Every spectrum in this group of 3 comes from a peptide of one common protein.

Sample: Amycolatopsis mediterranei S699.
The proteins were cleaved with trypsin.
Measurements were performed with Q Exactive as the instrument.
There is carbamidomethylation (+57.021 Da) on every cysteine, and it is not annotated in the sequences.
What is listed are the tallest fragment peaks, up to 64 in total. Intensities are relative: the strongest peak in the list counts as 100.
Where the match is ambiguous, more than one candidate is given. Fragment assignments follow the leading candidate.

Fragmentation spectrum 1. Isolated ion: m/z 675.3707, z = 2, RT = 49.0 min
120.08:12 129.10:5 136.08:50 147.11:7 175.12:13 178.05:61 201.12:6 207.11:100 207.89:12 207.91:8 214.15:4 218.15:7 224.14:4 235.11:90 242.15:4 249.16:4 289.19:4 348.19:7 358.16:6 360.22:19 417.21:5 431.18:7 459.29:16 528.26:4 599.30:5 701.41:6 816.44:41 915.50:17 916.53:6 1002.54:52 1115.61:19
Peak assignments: 129.10 -> y1-H2O, 136.08 -> Imm-Y, 147.11 -> y1, 201.12 -> y2-NH3, 207.11 -> a2, 218.15 -> y2, 235.11 -> b2, 242.15 -> int(VAA), 289.19 -> y3, 348.19 -> b3, 358.16 -> int(DEI), 360.22 -> y4, 417.21 -> b4-H2O, 431.18 -> int(SVDE), 459.29 -> y5, 701.41 -> y7, 816.44 -> y8, 915.50 -> y9, 1002.54 -> y10, 1115.61 -> y11
Proposed sequence: AYLSVDEIVAAAK (99%)

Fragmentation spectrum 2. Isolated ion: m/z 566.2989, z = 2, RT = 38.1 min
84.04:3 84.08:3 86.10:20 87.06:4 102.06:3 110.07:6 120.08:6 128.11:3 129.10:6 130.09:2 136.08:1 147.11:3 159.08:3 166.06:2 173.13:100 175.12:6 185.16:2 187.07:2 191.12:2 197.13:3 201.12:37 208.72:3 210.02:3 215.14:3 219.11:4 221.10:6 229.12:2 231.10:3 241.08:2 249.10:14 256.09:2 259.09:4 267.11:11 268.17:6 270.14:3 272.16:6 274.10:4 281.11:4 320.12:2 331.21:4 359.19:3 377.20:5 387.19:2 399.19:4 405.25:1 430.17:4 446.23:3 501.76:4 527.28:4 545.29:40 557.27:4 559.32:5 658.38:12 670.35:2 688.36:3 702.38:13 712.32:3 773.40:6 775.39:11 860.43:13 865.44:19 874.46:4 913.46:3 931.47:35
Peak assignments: 84.04 -> Imm-E-H2O, 84.08 -> Imm-K-NH3, 86.10 -> Imm-L/I, 102.06 -> Imm-E, 129.10 -> y1-H2O, 130.09 -> y1-NH3, 147.11 -> y1, 159.08 -> int(AS), 173.13 -> a2, 201.12 -> b2, 229.12 -> int(DI), 231.10 -> int(TE), 256.09 -> int(ASD-H2O), 270.14 -> int(PAT), 272.16 -> b3, 274.10 -> int(ASD), 359.19 -> b4, 377.20 -> y3, 387.19 -> int(IASD), 399.19 -> int(PATE), 527.28 -> y5-H2O, 545.29 -> y5, 658.38 -> y6, 773.40 -> y7, 860.43 -> y8, 913.46 -> y9-H2O, 931.47 -> y9
Proposed sequence: SIASDIPATEK (99%)
Likely co-fragmented peptide: EEVSELDGVR/2 at m/z 566.78, with 175.12 -> y1, 259.09 -> b2, 331.21 -> y3, 446.23 -> y4, 559.32 -> y5, 688.36 -> y6, 775.39 -> y7, 874.46 -> y8

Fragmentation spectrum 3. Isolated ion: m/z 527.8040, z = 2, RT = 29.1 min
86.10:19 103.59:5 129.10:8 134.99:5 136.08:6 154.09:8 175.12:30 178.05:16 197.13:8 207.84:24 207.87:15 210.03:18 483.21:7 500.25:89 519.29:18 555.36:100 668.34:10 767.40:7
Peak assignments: 86.10 -> Imm-L/I, 175.12 -> y1, 483.21 -> b4-NH3, 500.25 -> b4, 519.29 -> parent-NH3(2+), 555.36 -> y5, 668.34 -> b6, 767.40 -> b7
Proposed sequence: RVEDPAVLR (99%)

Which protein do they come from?
Pyruvate carboxylase (RAM_08940, A0A9R0NT92).

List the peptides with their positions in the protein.
AYLSVDEIVAAAK (60-72), RVEDPAVLR (170-178), SIASDIPATEK (1041-1051).

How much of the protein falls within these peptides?
covered=33; length=1125 residues; coverage=3%